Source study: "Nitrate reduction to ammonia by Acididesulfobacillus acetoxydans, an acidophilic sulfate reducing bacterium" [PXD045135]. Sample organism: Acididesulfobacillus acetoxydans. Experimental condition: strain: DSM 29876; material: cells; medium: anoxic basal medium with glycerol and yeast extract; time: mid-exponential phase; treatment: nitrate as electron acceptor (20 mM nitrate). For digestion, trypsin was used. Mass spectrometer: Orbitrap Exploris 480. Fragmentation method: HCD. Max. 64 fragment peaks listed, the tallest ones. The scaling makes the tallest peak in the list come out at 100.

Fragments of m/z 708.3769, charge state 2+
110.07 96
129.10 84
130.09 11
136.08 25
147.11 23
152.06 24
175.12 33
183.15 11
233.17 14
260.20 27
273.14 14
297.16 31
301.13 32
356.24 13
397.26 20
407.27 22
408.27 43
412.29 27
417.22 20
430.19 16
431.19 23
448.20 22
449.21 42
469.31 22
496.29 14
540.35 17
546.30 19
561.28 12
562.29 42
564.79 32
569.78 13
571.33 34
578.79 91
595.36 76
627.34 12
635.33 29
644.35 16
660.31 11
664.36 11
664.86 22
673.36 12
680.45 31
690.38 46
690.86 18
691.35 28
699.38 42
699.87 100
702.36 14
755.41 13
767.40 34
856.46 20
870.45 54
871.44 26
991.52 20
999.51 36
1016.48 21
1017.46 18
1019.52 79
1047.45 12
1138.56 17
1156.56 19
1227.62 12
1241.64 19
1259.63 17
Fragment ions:
y(1) +R 175.12
y(4) +GAN 417.22
y(6) +NE 660.31
y(8) +PI 870.45
b(4) 546.30
b(8) 999.51
b(11) +GAN 1241.64
y(10)-NH3 1138.56
y(10)-NH3^2+ 569.78
a(2) 233.17
precursor-H2O^2+ 699.38
precursor-NH3^2+ 699.87
int(REPI) 496.29
Interpretation: LFREPINEGANR, highly likely, 90%
PTMs: none
Calculated monoisotopic mass: 1414.7317 Da
Backbone bonds with an ion: 4 of 11
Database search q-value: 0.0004
Protein: Aldehyde ferredoxin oxidoreductase (DEACI_2789, A0A8S0W5Q3)
Position in protein: 563-574
Order taken from the database: L1-E4, P5-I6, N7-E8, G9-N11